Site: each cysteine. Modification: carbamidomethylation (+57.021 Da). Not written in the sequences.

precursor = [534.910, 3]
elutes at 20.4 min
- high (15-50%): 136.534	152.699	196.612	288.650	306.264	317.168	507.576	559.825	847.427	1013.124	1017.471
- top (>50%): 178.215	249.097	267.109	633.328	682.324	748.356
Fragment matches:
633.328 → y5
317.168 → y5++
748.356 → y6 +D
847.427 → y7 +V
267.109 → b2 +EH
249.097 → b2-H2O
Peptide call: EHVM[Oxidation]NEVDTNKDR
Chance of being right: 90%
Alternative assignments: nothing close
Molecular formula: C63H103N21O26S
Intensity explained: 43%
Bond coverage: 4 of 12
Stretches of unproven order: E1-H2, V3-E6, T9-R13

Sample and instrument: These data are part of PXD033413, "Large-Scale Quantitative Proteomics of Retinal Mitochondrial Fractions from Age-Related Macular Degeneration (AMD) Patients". The sample was taken from Homo sapiens. Recorded for this sample: material: retinal pigment epithelium, organelle-enriched fraction; clinical group: no AMD (Minnesota Grading System stage 1). Proteolysis was carried out with trypsin. Source instrument: Orbitrap Fusion Lumos.